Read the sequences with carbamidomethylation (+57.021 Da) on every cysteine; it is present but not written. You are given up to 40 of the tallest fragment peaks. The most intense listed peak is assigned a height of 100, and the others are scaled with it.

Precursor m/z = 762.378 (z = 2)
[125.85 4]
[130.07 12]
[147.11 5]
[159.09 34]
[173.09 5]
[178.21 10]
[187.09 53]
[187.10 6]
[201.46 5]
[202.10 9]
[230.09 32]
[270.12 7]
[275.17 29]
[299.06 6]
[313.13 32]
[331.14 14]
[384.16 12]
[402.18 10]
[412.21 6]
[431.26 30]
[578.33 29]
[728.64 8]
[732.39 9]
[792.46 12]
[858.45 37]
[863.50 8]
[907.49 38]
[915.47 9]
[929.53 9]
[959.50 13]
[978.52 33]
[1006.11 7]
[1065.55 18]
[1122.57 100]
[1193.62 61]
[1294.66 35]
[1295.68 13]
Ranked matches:
* (+43.01)-WTAGSADTLFGVGAK (more likely than not)
Observed mass: 1522.741 Da
Peak annotations: 147.11: y1+, 159.09: immonium W, 173.09: internal TA, 202.10: a1+, 230.09: b1+, 275.17: y3+, 313.13: b2-H2O+, 331.14: b2+, 384.16: b3-H2O+, 402.18: b3+, 431.26: y5+, 578.33: y6+, 792.46: y8+, 907.49: y9+, 978.52: y10+, 1065.55: y11+, 1122.57: y12+, 1193.62: y13+, 1294.66: y14+

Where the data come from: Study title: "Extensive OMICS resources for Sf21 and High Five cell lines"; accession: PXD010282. The study covers Spodoptera frugiperda and Trichoplusia ni. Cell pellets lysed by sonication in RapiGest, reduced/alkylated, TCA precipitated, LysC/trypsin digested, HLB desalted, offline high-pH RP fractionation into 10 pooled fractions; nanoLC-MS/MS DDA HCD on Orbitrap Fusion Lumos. Experimental condition: strain: High Five; material: cells; extract: tryptic peptides, high pH reversed-phase prefractionated; method: MaxQuant Andromeda peak list, HCD FTMS. Enzymatic digestion was performed using trypsin. Processing: isotope clusters collapsed and converted to charge 1; other peaks left as measured.